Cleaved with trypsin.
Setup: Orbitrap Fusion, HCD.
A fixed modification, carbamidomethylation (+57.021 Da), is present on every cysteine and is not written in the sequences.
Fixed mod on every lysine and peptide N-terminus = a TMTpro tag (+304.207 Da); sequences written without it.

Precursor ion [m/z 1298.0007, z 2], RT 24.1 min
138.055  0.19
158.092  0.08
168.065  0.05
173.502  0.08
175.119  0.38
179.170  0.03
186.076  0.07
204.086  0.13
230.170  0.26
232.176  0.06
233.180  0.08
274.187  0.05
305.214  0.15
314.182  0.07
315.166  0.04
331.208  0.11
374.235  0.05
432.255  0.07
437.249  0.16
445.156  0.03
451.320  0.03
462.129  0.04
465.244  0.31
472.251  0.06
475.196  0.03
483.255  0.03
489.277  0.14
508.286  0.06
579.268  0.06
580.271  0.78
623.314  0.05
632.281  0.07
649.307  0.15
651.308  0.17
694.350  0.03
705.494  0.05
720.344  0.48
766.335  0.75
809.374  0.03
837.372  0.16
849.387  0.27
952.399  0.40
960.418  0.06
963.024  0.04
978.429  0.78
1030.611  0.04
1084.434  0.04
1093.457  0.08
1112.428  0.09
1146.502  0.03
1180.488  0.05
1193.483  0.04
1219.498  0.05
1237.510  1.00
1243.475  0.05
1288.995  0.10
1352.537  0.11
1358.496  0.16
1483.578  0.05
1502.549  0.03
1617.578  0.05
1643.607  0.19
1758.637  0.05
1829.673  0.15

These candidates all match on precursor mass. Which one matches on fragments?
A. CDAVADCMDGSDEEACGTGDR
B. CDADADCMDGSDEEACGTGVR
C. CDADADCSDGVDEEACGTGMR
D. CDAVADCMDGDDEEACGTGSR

B. Per candidate, the matched b and y ions number 4 for A, 28 for B, 12 for C and 5 for D.

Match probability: 99%
Peaks accounted for: 158.092: y1-17, 175.119: y1, 274.187: y2, 305.214: cleaved tag, 314.182: y3-17, 315.166: internal-GTGV, 331.208: y3, 432.255: y4, 437.249: a1, 445.156: internal-DEEA, 462.129: internal-DADC, 465.244: b1, 472.251: y5-17, 489.277: y5, 580.271: b2, 623.314: a3, 632.281: y6-17, 649.307: y6, 651.308: b3, 720.344: y7, 766.335: b4, 809.374: a5, 837.372: b5, 849.387: y8, 952.399: b6, 960.418: y9-18, 978.429: y9, 1084.434: a7, 1093.457: y10, 1112.428: b7, 1180.488: y11, 1219.498: y12-18, 1237.510: y12, 1243.475: b8, 1288.995: parent-18^2, 1352.537: y13, 1358.496: b9, 1483.578: y14, 1502.549: b11, 1617.578: b12, 1643.607: y15, 1758.637: y16, 1829.673: y17